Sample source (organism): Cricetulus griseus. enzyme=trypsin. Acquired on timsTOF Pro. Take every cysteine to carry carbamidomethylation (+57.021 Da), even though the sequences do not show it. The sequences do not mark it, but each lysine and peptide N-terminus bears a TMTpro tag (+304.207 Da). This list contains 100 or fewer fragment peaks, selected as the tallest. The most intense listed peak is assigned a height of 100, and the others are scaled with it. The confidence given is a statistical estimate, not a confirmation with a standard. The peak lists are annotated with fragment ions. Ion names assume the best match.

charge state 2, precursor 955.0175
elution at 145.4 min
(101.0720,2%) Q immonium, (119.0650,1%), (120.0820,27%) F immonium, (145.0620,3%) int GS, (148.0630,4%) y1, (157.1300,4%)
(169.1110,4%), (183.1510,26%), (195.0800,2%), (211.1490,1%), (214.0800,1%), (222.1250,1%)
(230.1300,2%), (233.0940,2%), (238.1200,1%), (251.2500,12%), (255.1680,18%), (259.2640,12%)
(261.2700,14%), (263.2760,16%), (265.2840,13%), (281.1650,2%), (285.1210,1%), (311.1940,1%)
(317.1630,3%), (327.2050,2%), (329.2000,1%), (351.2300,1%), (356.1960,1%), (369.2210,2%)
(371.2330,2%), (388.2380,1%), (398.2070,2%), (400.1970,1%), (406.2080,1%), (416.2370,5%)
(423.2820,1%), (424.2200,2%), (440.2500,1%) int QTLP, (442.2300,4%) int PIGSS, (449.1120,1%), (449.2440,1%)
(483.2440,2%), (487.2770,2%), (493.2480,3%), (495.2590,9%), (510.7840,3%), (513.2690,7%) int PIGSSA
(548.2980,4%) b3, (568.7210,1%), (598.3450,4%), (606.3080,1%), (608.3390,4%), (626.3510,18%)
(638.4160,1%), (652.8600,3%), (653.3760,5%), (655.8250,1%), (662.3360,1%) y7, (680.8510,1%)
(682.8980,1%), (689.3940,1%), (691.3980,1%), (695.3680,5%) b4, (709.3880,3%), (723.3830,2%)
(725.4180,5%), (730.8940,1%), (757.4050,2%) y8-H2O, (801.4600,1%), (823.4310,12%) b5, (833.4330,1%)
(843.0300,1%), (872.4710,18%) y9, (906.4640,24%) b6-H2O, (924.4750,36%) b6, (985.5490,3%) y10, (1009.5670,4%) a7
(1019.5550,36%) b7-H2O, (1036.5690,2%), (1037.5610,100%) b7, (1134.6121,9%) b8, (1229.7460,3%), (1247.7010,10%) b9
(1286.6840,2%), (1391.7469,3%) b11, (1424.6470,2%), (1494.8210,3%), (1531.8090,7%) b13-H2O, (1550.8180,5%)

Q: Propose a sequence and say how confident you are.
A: GADFQTLPIGSSAIVE
Estimated confidence: 99%
Also possible: nothing close

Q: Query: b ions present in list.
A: b3, b4, b5, b6, b7, b8, b9 and b11.